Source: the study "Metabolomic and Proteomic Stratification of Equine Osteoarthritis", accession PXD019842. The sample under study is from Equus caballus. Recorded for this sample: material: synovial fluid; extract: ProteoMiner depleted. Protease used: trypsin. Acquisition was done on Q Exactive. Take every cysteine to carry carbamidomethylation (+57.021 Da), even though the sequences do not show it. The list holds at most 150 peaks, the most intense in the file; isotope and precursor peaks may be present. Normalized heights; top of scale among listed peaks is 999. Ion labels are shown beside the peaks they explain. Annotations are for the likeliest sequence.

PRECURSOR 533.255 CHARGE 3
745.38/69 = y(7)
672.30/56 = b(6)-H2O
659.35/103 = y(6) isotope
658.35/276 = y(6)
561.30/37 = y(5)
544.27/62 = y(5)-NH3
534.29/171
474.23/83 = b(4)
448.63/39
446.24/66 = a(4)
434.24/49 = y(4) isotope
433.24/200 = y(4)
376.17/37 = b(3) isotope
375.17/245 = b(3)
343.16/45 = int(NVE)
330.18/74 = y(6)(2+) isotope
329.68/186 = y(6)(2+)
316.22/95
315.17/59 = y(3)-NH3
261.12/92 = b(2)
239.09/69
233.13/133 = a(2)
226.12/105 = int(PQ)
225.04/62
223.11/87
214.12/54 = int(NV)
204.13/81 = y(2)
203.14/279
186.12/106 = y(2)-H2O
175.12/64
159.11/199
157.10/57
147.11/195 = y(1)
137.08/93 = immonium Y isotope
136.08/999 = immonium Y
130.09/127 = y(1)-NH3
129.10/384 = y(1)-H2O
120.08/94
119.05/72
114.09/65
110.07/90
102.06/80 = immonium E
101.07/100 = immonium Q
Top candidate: PYNVESYSPQTQGK
Est. probability: 0.99
Modifications: none; Monoisotopic mass: 1596.7420 Da; Bonds covered: 9 of 13; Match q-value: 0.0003; Protein match: Complement component C8 beta chain (C8B, A0A3Q2LBD1); Position in protein: 213-226; Organism: Equus caballus; Measured neutral mass: 1596.743 Da